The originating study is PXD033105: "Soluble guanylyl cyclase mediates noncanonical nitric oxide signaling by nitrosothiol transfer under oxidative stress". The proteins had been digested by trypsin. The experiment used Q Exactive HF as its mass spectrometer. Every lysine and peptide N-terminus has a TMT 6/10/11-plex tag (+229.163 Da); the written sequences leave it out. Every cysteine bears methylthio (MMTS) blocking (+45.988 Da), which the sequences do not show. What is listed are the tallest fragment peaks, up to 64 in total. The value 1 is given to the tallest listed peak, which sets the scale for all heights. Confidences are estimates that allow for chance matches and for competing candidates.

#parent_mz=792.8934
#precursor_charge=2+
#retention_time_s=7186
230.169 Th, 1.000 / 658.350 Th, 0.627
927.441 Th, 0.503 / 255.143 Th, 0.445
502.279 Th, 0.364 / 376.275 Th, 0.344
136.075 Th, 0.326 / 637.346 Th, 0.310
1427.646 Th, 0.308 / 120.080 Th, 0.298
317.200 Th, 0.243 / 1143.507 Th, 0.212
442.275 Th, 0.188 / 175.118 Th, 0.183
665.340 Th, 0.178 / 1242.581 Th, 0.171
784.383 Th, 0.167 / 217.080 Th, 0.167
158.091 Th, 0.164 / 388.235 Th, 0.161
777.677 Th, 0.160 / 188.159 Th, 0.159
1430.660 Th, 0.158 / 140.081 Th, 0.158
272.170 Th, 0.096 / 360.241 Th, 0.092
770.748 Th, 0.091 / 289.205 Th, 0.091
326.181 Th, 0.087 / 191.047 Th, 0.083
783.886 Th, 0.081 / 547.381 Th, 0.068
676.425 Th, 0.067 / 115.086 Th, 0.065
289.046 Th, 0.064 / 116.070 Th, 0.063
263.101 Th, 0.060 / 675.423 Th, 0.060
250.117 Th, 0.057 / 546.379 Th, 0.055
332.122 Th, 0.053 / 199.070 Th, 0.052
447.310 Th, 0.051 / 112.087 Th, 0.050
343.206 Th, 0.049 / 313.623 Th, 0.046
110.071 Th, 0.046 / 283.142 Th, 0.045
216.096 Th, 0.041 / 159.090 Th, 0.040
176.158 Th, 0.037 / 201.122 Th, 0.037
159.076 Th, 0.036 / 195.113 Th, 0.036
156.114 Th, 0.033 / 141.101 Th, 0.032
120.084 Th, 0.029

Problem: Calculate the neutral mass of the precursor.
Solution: 1583.772 Da, where the mass equals 2 times (m/z − 1.00728).

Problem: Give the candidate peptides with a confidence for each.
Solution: SANYFDSEVAPR [almost certain]

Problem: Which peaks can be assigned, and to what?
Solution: 112.087 is imm. R-NH3 | 120.080 is imm. F | 136.075 is imm. Y | 158.091 is y1-NH3 | 175.118 is y1 | 199.070 is SE-H2O internal | 217.080 is SE internal | 230.169 is whole tag | 255.143 is y2-NH3 | 263.101 is FD internal | 272.170 is y2 | 289.205 is a1 | 317.200 is b1 | 326.181 is y3-NH3 | 343.206 is y3 | 360.241 is a2 | 388.235 is b2 | 442.275 is y4 | 502.279 is b3 | 637.346 is a4 | 658.350 is y6 | 665.340 is b4 | 783.886 is prec-H2O++ | 784.383 is prec-NH3++ | 927.441 is b6 | 1143.507 is b8 | 1242.581 is b9